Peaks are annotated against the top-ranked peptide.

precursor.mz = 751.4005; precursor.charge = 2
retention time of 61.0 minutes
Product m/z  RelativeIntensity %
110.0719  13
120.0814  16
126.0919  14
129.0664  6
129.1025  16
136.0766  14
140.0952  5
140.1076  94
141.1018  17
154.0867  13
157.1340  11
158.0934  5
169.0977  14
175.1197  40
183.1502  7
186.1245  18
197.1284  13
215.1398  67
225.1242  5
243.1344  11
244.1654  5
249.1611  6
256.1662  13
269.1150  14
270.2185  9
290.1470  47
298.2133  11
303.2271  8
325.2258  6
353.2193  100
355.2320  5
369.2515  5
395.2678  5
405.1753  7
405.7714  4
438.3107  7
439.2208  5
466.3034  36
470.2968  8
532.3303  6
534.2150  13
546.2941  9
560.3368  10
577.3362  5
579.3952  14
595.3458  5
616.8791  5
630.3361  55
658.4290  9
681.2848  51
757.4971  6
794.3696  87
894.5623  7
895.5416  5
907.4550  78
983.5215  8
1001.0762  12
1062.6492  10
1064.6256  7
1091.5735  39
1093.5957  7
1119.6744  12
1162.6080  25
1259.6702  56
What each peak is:
- 120.0814: Imm-F
- 141.1018: int PA-CO
- 158.0934: y1-NH3
- 169.0977: int PA
- 175.1197: y1
- 215.1398: a2
- 225.1242: b2-H2O
- 243.1344: b2
- 256.1662: int AK(prop)
- 270.2185: int K(prop)I-CO
- 290.1470: y2
- 298.2133: int K(prop)I
- 353.2193: int PAK(prop)
- 369.2515: int AK(prop)I
- 405.1753: y3
- 466.3034: int IPAK(prop)
- 534.2150: y4
- 546.2941: y8++
- 577.3362: b5-H2O
- 595.3458: b5
- 630.3361: y10++
- 681.2848: y5
- 794.3696: y6
- 907.4550: y7
- 1091.5735: y8
- 1162.6080: y9
- 1259.6702: y10
Candidate sequences:
1. EIPAK(prop)IIFEDDR (0.90)
Modifications: propionylation on K5 | Elemental formula: C68H108N16O22 | Calculated mass: 1500.7824 Da | Precursor mass error: +2.7 ppm | Intensity explained: 67% | Cleavages seen: 10 of 11 | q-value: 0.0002 | Source protein: Adenosine 5'-monophosphoramidase HINT1 (HINT1, P49773) | Neutral mass: 1500.786 Da | Residues whose order the peaks leave open: E1-I2

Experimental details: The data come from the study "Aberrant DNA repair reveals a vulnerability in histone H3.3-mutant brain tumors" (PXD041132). Sample: Homo sapiens. Experimental condition: strain: U2OS; material: cells (histone gel bands from total extract). Digest: trypsin. Instrument = Q Exactive HF; fragmentation = HCD.